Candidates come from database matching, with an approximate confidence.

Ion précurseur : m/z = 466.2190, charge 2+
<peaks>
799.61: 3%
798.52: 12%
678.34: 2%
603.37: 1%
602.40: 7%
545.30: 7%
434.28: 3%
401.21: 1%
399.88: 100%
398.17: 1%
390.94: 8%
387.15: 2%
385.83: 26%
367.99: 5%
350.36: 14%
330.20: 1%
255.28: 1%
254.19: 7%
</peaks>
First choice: RPGSM(ox)GPVD, probability 99%
Modified residues: oxidation on M5; Error: +0.6 ppm; Explained intensity: 77%; Cleavages seen: 6 of 8; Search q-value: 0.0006; Protein: Large ribosomal subunit protein uL3 (rplC, P42920); Position in protein: 142-150; Termini: one end was not made by the enzyme; Stretches of unproven order: R1-P2, G3-S4
Interpreted peaks: 330.20 y3 | 678.34 y7 | 254.19 b2 | 398.17 b4 | 545.30 b5 | 602.40 b6 | 350.36 b7²⁺ | 798.52 b8 | 399.88 b8²⁺ | 799.61 b8 iso1

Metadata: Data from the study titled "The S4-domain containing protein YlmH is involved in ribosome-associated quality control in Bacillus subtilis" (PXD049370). Sample source (organism): Bacillus subtilis subsp. subtilis str. 168. Recorded for this sample: strain: 168; material: cells; medium: LB; extract: anti-FLAG affinity pull-down, in-gel tryptic digest. The protease used was trypsin. The mass spectrometer used for acquisition was Q Exactive Plus. Fragment masses are of low resolution, good to about 0.5 m/z.